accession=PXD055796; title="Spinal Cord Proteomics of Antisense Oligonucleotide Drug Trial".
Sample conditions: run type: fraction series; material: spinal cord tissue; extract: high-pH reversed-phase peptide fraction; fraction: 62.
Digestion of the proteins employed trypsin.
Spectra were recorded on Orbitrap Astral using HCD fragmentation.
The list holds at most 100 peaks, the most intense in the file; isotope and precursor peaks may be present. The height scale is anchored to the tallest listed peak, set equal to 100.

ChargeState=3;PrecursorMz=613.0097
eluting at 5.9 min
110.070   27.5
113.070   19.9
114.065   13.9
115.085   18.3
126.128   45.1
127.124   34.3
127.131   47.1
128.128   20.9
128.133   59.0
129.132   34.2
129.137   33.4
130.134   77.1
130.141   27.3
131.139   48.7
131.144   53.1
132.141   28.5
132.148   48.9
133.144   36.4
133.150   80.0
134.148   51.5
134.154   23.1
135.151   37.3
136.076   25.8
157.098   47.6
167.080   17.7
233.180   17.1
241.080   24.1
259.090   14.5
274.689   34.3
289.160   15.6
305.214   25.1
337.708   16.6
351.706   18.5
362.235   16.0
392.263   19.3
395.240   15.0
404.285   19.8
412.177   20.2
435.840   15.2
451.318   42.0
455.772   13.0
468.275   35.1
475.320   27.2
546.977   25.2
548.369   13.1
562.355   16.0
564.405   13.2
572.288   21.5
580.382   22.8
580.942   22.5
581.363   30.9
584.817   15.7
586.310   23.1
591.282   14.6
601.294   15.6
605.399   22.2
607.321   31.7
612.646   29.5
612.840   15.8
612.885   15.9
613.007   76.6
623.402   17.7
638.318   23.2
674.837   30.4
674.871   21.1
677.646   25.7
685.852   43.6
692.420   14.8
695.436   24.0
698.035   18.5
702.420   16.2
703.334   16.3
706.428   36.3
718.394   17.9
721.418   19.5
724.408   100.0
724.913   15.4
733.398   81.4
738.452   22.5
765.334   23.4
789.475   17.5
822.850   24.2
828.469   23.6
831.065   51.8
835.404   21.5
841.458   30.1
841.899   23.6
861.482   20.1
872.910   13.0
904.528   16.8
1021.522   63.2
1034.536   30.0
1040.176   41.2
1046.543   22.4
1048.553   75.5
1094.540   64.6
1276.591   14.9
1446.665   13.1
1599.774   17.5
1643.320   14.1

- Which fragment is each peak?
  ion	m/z
y_1 +K(+304.21)	451.318
y_2 +P	548.369
y_2++	274.689
y_3 +G	605.399
y_4 +S	692.420
y_5 +P	789.475
y_5++	395.240
b_1 +(+304.21)-G	362.235
b_2 +I	475.320
b_4 +EE	733.398
b_7 +LSD	1048.553
y_4-H2O++	337.708
b_5-H2O	828.469
precursor+++	613.007
whole tag	305.214
tag reporter	126.128
tag reporter	127.124
tag reporter	127.131
tag reporter	128.128
tag reporter	128.133
tag reporter	129.132
tag reporter	129.137
tag reporter	130.134
tag reporter	130.141
tag reporter	131.139
tag reporter	131.144
tag reporter	132.141
tag reporter	132.148
tag reporter	133.144
tag reporter	133.150
tag reporter	134.148
tag reporter	134.154
tag reporter	135.151

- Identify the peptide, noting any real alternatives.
  (+304.21)-GIEELSDPSGPK(+304.21)
Match confidence: very high

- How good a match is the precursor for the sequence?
  By calculation the m/z is 613.0115, which means an error of -2.9 ppm.

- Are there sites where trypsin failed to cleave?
  Count: 0.

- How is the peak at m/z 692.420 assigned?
  That's y_4 at m/z 692.420, in other words the last 4 residues (SGPK), charge 1+.

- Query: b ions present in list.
  b1, b2, b4 and b7.